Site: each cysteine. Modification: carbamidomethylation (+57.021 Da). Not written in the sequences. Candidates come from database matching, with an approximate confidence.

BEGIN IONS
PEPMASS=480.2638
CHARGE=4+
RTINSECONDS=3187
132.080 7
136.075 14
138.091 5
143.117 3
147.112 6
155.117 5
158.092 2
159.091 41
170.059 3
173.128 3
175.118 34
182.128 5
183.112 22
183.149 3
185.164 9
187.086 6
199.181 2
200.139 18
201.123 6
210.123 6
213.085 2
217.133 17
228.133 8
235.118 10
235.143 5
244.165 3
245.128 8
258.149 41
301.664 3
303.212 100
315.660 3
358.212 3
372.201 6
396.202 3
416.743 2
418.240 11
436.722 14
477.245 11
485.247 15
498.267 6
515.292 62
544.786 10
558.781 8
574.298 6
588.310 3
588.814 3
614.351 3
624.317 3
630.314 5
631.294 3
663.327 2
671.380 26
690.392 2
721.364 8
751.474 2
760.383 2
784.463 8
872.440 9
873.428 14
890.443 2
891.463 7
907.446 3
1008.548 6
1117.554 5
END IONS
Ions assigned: y1 +R = 175.118 | y2 +K = 303.212 | y3 +D = 418.240 | y4 +P = 515.292 | y4(2+) = 258.149 | y6 +GV = 671.380 | y7 +L = 784.463 | b2 +QV = 228.133 | b7 = 890.443 | y1-NH3 = 158.092 | y4-NH3 = 498.267 | b2-H2O = 210.123 | b3-H2O = 396.202 | b5-H2O = 630.314 | b5-NH3 = 631.294 | b5-H2O(2+) = 315.660 | b6-H2O(2+) = 372.201 | b7-H2O = 872.440 | b7-NH3 = 873.428 | b7-H2O(2+) = 436.722 | b8-H2O(2+) = 485.247 | b9-H2O(2+) = 558.781 | a2 = 200.139 | int PD = 213.085 | int PF-CO = 217.133 | int PH = 235.118 | int PF = 245.128 | int PFL = 358.212 | int PHLE = 477.245 | int PHLEP = 574.298 | int PHLEPF = 721.364 | imm W = 159.091
Sequence: QVWPHLEPFLGVPDKR (0.99)
Theoretical neutral mass: 1917.0261 Da
Intensity explained: 75%
Cleavages seen: 8 of 15
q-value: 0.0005
Protein: Transmembrane protein (PTTT1_LOCUS33271, A0A8J9SB09)
Location: 260-275
Neutral mass: 1917.026 Da

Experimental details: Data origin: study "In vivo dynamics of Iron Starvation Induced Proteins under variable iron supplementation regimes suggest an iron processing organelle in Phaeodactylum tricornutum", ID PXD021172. Organism(s): Phaeodactylum tricornutum. Recorded for this sample: material: cells. Proteins were digested with trypsin. The mass spectrometer used for acquisition was Q Exactive Plus.